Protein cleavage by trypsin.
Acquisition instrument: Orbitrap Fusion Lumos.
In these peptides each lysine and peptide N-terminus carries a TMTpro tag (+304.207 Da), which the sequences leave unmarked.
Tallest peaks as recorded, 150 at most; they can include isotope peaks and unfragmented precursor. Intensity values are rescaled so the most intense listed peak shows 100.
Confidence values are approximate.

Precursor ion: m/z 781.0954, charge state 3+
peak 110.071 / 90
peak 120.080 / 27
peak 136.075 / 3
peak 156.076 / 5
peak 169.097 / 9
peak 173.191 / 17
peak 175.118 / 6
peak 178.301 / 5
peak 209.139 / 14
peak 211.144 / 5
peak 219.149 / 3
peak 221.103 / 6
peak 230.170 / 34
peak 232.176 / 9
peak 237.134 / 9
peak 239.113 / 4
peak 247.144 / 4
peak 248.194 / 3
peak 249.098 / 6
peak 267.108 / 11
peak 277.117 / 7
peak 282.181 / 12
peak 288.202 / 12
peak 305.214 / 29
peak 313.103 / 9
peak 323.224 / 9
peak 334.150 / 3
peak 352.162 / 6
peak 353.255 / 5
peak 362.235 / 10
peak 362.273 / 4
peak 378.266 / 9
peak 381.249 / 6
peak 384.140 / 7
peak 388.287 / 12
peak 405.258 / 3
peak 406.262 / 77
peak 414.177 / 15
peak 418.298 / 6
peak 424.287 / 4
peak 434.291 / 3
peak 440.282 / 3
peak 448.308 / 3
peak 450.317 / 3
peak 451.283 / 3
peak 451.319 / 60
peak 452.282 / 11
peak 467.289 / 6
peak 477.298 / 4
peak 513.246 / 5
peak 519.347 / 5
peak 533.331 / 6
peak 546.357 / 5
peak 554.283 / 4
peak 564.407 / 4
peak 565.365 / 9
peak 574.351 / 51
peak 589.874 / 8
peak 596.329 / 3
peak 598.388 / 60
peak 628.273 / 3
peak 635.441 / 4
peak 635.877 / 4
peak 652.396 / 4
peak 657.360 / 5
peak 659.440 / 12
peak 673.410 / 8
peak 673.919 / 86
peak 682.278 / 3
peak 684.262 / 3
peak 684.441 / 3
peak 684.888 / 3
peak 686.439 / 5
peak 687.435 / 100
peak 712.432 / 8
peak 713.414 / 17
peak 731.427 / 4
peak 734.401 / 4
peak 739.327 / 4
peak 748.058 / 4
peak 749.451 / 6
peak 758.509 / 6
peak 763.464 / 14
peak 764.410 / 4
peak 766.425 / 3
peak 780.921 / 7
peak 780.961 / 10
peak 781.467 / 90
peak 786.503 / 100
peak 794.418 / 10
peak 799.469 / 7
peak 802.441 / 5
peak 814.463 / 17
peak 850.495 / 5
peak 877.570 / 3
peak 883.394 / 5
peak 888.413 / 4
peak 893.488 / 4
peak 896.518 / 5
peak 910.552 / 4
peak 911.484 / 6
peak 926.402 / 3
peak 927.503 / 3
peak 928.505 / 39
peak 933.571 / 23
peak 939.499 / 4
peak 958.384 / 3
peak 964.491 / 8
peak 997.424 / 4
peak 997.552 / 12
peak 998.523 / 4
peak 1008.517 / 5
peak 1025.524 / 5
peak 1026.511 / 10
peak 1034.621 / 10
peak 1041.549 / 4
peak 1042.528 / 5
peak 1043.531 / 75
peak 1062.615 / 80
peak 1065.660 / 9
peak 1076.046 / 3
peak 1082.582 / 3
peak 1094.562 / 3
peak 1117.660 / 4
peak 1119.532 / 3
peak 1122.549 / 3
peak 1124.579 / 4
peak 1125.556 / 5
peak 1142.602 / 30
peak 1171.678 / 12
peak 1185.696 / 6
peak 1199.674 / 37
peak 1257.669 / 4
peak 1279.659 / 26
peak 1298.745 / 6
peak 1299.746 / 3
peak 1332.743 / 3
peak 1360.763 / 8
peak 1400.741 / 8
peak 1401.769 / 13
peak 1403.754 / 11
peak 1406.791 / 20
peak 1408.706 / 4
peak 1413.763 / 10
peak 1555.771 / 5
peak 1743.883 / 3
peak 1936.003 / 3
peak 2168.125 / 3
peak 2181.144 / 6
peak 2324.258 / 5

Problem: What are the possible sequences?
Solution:
* TPALVFEHVN(deam)NTDFK, firm

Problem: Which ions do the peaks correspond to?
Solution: 110.071 [immonium H] | 120.080 [immonium F] | 169.097 [internal PA] | 209.139 [internal HV-CO] | 219.149 [internal VF-CO] | 237.134 [internal HV] | 239.113 [internal EH-CO] | 247.144 [internal VF] | 249.098 [internal EH-H2O] | 267.108 [internal EH] | 277.117 [internal FE] | 282.181 [internal PAL] | 305.214 [cleaved tag] | 352.162 [internal HVN(deam)] | 378.266 [a1] | 381.249 [internal PALV] | 406.262 [b1] | 414.177 [internal FEH] | 434.291 [y1-NH3] | 451.319 [y1] | 513.246 [internal VFEH] | 546.357 [a3] | 574.351 [b3] | 598.388 [y2] | 657.360 [internal PALVFE] | 659.440 [a4] | 687.435 [b4] | 713.414 [y3] | 758.509 [a5] | 764.410 [b11++] | 786.503 [b5] | 814.463 [y4] | 911.484 [y5-NH3] | 928.505 [y5] | 933.571 [b6] | 1025.524 [y6-H2O] | 1026.511 [y6-NH3] | 1034.621 [a7] | 1043.531 [y6] | 1062.615 [b7] | 1124.579 [y7-H2O] | 1142.602 [y7] | 1171.678 [a8] | 1199.674 [b8] | 1279.659 [y8] | 1298.745 [b9] | 1299.746 [b9 13C] | 1408.706 [y9] | 1413.763 [b10] | 1555.771 [y10] | 1743.883 [b13] | 1936.003 [y14]